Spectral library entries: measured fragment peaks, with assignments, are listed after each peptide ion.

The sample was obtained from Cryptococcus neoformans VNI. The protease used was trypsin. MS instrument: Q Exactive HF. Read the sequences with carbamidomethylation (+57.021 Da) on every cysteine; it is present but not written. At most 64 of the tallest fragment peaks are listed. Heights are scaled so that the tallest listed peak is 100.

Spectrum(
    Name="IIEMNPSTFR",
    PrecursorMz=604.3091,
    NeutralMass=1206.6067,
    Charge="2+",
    productMz=[55.055,56.050,70.066,72.081,84.081,86.097,101.071,102.055,104.053,116.071,118.086,120.081,129.102,136.076,141.102,143.118,147.113,157.134,171.149,173.092,175.119,183.149,185.129,185.165,187.071,187.144,197.129,199.144,199.180,201.123,213.160,215.139,217.155,227.175,229.118,242.150,243.134,253.191,268.165,282.144,286.176,291.167,293.113,298.212,300.154,322.187,337.186,342.203,356.217,357.122,360.198,375.133,385.244,432.257,487.259,488.217,601.303,607.319,647.336,690.851,721.362,808.358,811.383,852.405],
    int=[2,5,8,48,3,100,2,4,6,3,3,10,9,10,2,3,5,19,48,2,6,2,10,16,6,8,2,47,81,5,12,11,5,44,3,2,8,4,3,3,4,3,2,16,5,6,6,2,19,3,3,3,3,2,2,3,2,26,3,5,8,3,6,3],
    annotation=["","","Imm-P","","","Imm-L/I","","Imm-E","Imm-M","","","Imm-F","","","","","","","","","y1+","","","","","","","","a2+","","","int(IE-CO)","","b2+","","","int(IE)","","","","","","","","","y2+","","","b3+","int(EMN-H2O)","","int(EMN)","","","b4+","int(IEMN)","b5+","y5+","","","y6+","","","y7+"]
)
P(correct): 0.99